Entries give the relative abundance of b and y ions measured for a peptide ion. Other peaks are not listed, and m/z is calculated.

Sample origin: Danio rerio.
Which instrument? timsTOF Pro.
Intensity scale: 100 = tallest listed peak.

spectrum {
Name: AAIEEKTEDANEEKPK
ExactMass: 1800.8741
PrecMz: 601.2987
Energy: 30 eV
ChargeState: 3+
No. & m/z & intensità & assegnazione \\
1 & 244.166 & 37 & y2 \\
2 & 256.166 & 45 & b3 \\
3 & 372.261 & 41 & y3 \\
4 & 372.698 & 50 & y6^2 \\
5 & 385.208 & 23 & b4 \\
6 & 408.217 & 59 & y7^2 \\
7 & 465.730 & 41 & y8^2 \\
8 & 494.235 & 22 & b9^2 \\
9 & 501.303 & 9 & y4 \\
10 & 530.251 & 18 & y9^2 \\
11 & 630.346 & 24 & y5 \\
12 & 644.823 & 18 & y11^2 \\
13 & 709.344 & 45 & y12^2 \\
14 & 744.389 & 10 & y6 \\
15 & 773.865 & 100 & y13^2 \\
16 & 815.426 & 10 & y7 \\
17 & 830.407 & 44 & y14^2 \\
18 & 865.926 & 20 & y15^2 \\
19 & 987.463 & 23 & b9 \\
20 & 1288.638 & 9 & y11 \\
}

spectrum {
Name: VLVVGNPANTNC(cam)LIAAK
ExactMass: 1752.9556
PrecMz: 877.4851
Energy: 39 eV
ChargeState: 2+
No. & m/z & intensità & assegnazione \\
1 & 213.160 & 58 & b2 \\
2 & 218.150 & 43 & y2 \\
3 & 289.187 & 62 & y3 \\
4 & 312.228 & 88 & b3 \\
5 & 402.271 & 69 & y4 \\
6 & 411.297 & 79 & b4 \\
7 & 468.318 & 98 & b5 \\
8 & 515.355 & 56 & y5 \\
9 & 582.361 & 80 & b6 \\
10 & 675.386 & 100 & y6 \\
11 & 679.414 & 11 & b7 \\
12 & 750.451 & 92 & b8 \\
13 & 789.429 & 14 & y7 \\
14 & 864.494 & 27 & b9 \\
15 & 890.476 & 81 & y8 \\
16 & 965.541 & 38 & b10 \\
17 & 1004.519 & 54 & y9 \\
18 & 1075.556 & 38 & y10 \\
19 & 1172.609 & 94 & y11 \\
20 & 1286.652 & 38 & y12 \\
21 & 1343.674 & 40 & y13 \\
22 & 1352.699 & 14 & b13 \\
23 & 1442.742 & 10 & y14 \\
}

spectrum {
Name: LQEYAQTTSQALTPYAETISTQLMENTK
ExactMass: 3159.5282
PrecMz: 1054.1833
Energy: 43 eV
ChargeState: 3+
No. & m/z & intensità & assegnazione \\
1 & 242.150 & 9 & b2 \\
2 & 248.160 & 7 & y2 \\
3 & 362.203 & 16 & y3 \\
4 & 368.189 & 7 & y6^2 \\
5 & 371.193 & 9 & b3 \\
6 & 432.218 & 4 & y7^2 \\
7 & 482.742 & 3 & y8^2 \\
8 & 491.246 & 10 & y4 \\
9 & 526.258 & 4 & y9^2 \\
10 & 534.256 & 10 & b4 \\
11 & 582.800 & 3 & y10^2 \\
12 & 605.293 & 10 & b5 \\
13 & 622.286 & 3 & y5 \\
14 & 633.324 & 1 & y11^2 \\
15 & 697.845 & 5 & y12^2 \\
16 & 733.352 & 10 & b6 \\
17 & 733.364 & 27 & y13^2 \\
18 & 735.371 & 3 & y6 \\
19 & 814.895 & 4 & y14^2 \\
20 & 834.399 & 6 & b7 \\
21 & 863.422 & 100 & y15^2 \\
22 & 863.429 & 73 & y7 \\
23 & 913.946 & 9 & y16^2 \\
24 & 935.447 & 5 & b8 \\
25 & 964.477 & 6 & y8 \\
26 & 970.488 & 2 & y17^2 \\
27 & 1006.006 & 2 & y18^2 \\
28 & 1022.479 & 2 & b9 \\
29 & 1051.509 & 4 & y9 \\
30 & 1070.036 & 1 & y19^2 \\
31 & 1113.552 & 3 & y20^2 \\
32 & 1150.537 & 2 & b10 \\
33 & 1164.075 & 4 & y21^2 \\
34 & 1164.593 & 5 & y10 \\
35 & 1214.599 & 5 & y22^2 \\
36 & 1221.575 & 4 & b11 \\
37 & 1265.641 & 4 & y11 \\
38 & 1278.629 & 2 & y23^2 \\
39 & 1314.147 & 2 & y24^2 \\
40 & 1334.659 & 3 & b12 \\
41 & 1394.683 & 2 & y12 \\
42 & 1395.679 & 3 & y25^2 \\
43 & 1435.706 & 5 & b13 \\
44 & 1460.200 & 2 & y26^2 \\
45 & 1465.720 & 2 & y13 \\
46 & 1695.822 & 1 & b15 \\
}

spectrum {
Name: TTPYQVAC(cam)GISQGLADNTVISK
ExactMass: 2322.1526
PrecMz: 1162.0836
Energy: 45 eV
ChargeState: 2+
No. & m/z & intensità & assegnazione \\
1 & 347.229 & 48 & y3 \\
2 & 446.297 & 59 & y4 \\
3 & 547.345 & 56 & y5 \\
4 & 591.277 & 15 & b5 \\
5 & 661.388 & 12 & y6 \\
6 & 690.346 & 69 & b6 \\
7 & 761.383 & 100 & b7 \\
8 & 776.415 & 66 & y7 \\
9 & 847.452 & 33 & y8 \\
10 & 921.413 & 18 & b8 \\
11 & 960.536 & 14 & y9 \\
12 & 978.435 & 30 & b9 \\
13 & 1017.557 & 47 & y10 \\
14 & 1091.519 & 30 & b10 \\
15 & 1178.551 & 12 & b11 \\
16 & 1232.648 & 16 & y12 \\
}

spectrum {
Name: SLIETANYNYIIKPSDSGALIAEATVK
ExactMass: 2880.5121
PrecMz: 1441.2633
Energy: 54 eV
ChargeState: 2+
No. & m/z & intensità & assegnazione \\
1 & 246.181 & 52 & y2 \\
2 & 314.207 & 49 & b3 \\
3 & 347.229 & 33 & y3 \\
4 & 418.266 & 54 & y4 \\
5 & 443.250 & 25 & b4 \\
6 & 544.298 & 48 & b5 \\
7 & 547.309 & 45 & y5 \\
8 & 615.335 & 11 & b6 \\
9 & 618.346 & 100 & y6 \\
10 & 729.378 & 33 & b7 \\
11 & 731.430 & 54 & y7 \\
12 & 844.514 & 29 & y8 \\
13 & 892.441 & 43 & b8 \\
14 & 972.572 & 22 & y10 \\
15 & 1006.484 & 10 & b9 \\
16 & 1059.604 & 41 & y11 \\
17 & 1169.547 & 22 & b10 \\
18 & 1261.663 & 13 & y13 \\
19 & 1282.631 & 10 & b11 \\
20 & 1358.716 & 24 & y14 \\
21 & 1395.715 & 19 & b12 \\
22 & 1486.811 & 12 & y15 \\
23 & 1523.810 & 35 & b13 \\
24 & 1599.895 & 9 & y16 \\
}

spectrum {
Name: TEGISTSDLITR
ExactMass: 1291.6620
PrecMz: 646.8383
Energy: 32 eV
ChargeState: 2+
No. & m/z & intensità & assegnazione \\
1 & 231.098 & 38 & b2 \\
2 & 276.167 & 11 & y2 \\
3 & 288.119 & 64 & b3 \\
4 & 389.251 & 19 & y3 \\
5 & 401.203 & 38 & b4 \\
6 & 488.235 & 15 & b5 \\
7 & 502.335 & 48 & y4 \\
8 & 589.283 & 13 & b6 \\
9 & 617.362 & 33 & y5 \\
10 & 676.315 & 12 & b7 \\
11 & 704.394 & 58 & y6 \\
12 & 791.342 & 27 & b8 \\
13 & 805.441 & 37 & y7 \\
14 & 892.473 & 100 & y8 \\
15 & 904.426 & 16 & b9 \\
16 & 1005.557 & 23 & y9 \\
17 & 1017.510 & 5 & b10 \\
18 & 1062.579 & 21 & y10 \\
19 & 1191.622 & 6 & y11 \\
}

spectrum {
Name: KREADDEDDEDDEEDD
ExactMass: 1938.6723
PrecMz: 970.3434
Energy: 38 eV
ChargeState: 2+
No. & m/z & intensità & assegnazione \\
1 & 378.114 & 60 & y3 \\
2 & 414.246 & 78 & b3 \\
3 & 485.283 & 38 & b4 \\
4 & 507.157 & 86 & y4 \\
5 & 600.310 & 45 & b5 \\
6 & 622.184 & 100 & y5 \\
7 & 715.337 & 19 & b6 \\
8 & 844.380 & 16 & b7 \\
9 & 866.253 & 48 & y7 \\
10 & 959.406 & 16 & b8 \\
11 & 1074.433 & 17 & b9 \\
12 & 1203.476 & 50 & b10 \\
13 & 1318.503 & 38 & b11 \\
}

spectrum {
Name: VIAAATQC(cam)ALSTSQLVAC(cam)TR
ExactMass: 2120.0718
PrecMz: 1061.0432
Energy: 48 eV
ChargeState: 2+
No. & m/z & intensità & assegnazione \\
1 & 284.197 & 86 & b3 \\
2 & 355.234 & 14 & b4 \\
3 & 426.271 & 69 & b5 \\
4 & 436.197 & 100 & y3 \\
5 & 507.234 & 75 & y4 \\
6 & 527.319 & 54 & b6 \\
7 & 606.303 & 80 & y5 \\
8 & 655.377 & 17 & b7 \\
9 & 719.387 & 51 & y6 \\
10 & 815.408 & 69 & b8 \\
11 & 847.445 & 48 & y7 \\
12 & 886.445 & 14 & b9 \\
13 & 934.477 & 68 & y8 \\
14 & 999.529 & 74 & b10 \\
15 & 1035.525 & 62 & y9 \\
16 & 1086.561 & 14 & b11 \\
17 & 1122.557 & 15 & y10 \\
18 & 1235.641 & 14 & y11 \\
19 & 1306.678 & 14 & y12 \\
20 & 1402.699 & 14 & b14 \\
}

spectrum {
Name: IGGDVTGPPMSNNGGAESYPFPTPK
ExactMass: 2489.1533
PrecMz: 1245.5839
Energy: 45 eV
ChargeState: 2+
No. & m/z & intensità & assegnazione \\
1 & 244.166 & 100 & y2 \\
2 & 343.161 & 23 & b4 \\
3 & 442.230 & 45 & b5 \\
4 & 442.266 & 52 & y4 \\
5 & 543.277 & 61 & b6 \\
6 & 589.334 & 53 & y5 \\
7 & 600.299 & 39 & b7 \\
8 & 686.387 & 42 & y6 \\
9 & 697.352 & 66 & b8 \\
10 & 794.404 & 37 & b9 \\
11 & 849.451 & 48 & y7 \\
12 & 925.445 & 61 & b10 \\
13 & 936.483 & 63 & y8 \\
14 & 1012.477 & 9 & b11 \\
15 & 1065.525 & 36 & y9 \\
16 & 1126.520 & 9 & b12 \\
17 & 1136.562 & 11 & y10 \\
18 & 1240.563 & 12 & b13 \\
19 & 1250.605 & 25 & y12 \\
20 & 1297.584 & 23 & b14 \\
}

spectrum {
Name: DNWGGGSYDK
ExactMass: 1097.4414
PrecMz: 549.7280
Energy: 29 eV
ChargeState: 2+
No. & m/z & intensità & assegnazione \\
1 & 230.077 & 10 & b2 \\
2 & 262.140 & 25 & y2 \\
3 & 416.156 & 8 & b3 \\
4 & 425.203 & 16 & y3 \\
5 & 473.178 & 27 & b4 \\
6 & 512.235 & 41 & y4 \\
7 & 530.199 & 17 & b5 \\
8 & 569.257 & 45 & y5 \\
9 & 626.278 & 64 & y6 \\
10 & 683.299 & 100 & y7 \\
11 & 869.379 & 33 & y8 \\
}

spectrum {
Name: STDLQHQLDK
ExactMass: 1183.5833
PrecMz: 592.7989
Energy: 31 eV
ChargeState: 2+
No. & m/z & intensità & assegnazione \\
1 & 262.140 & 84 & y2 \\
2 & 375.224 & 40 & y3 \\
3 & 503.282 & 82 & y4 \\
4 & 545.257 & 100 & b5 \\
5 & 640.341 & 72 & y5 \\
6 & 682.315 & 26 & b6 \\
7 & 768.400 & 54 & y6 \\
8 & 810.374 & 66 & b7 \\
9 & 881.484 & 38 & y7 \\
10 & 923.458 & 60 & b8 \\
11 & 996.511 & 78 & y8 \\
}

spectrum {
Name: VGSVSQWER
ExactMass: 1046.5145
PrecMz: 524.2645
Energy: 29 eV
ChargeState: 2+
No. & m/z & intensità & assegnazione \\
1 & 304.162 & 54 & y2 \\
2 & 490.241 & 10 & y3 \\
3 & 618.299 & 27 & y4 \\
4 & 705.331 & 11 & y5 \\
5 & 804.400 & 100 & y6 \\
6 & 873.410 & 34 & b8 \\
7 & 891.432 & 60 & y7 \\
8 & 948.453 & 10 & y8 \\
}

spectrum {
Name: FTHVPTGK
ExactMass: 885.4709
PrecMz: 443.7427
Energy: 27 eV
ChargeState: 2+
No. & m/z & intensità & assegnazione \\
1 & 305.182 & 50 & y3 \\
2 & 386.182 & 64 & b3 \\
3 & 402.235 & 71 & y4 \\
4 & 501.303 & 45 & y5 \\
5 & 582.303 & 21 & b5 \\
6 & 638.362 & 100 & y6 \\
7 & 739.410 & 76 & y7 \\
8 & 740.373 & 24 & b7 \\
}